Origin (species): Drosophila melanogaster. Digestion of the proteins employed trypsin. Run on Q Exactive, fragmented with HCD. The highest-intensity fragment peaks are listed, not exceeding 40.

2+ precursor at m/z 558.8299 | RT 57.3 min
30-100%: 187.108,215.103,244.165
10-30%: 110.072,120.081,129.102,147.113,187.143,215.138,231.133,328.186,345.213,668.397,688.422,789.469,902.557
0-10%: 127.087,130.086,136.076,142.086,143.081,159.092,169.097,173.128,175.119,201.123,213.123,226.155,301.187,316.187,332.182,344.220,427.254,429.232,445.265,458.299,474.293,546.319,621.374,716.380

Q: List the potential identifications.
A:
- DVTIMRLIR (prob. 0.90)

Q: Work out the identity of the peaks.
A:
y1 175.12
a2 187.11
b2 215.10
b4 429.23
y5 688.42
b6 716.38
y7 902.56

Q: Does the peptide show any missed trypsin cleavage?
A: 1, on the C-terminal side of R6.

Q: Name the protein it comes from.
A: Eukaryotic translation initiation factor 3 subunit A (eIF3a, Q9VN25), residues 436 to 444.

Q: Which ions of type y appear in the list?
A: y1, y5 and y7.

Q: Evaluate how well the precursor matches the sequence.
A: -2.9 ppm, based on a calculated m/z of 558.8315.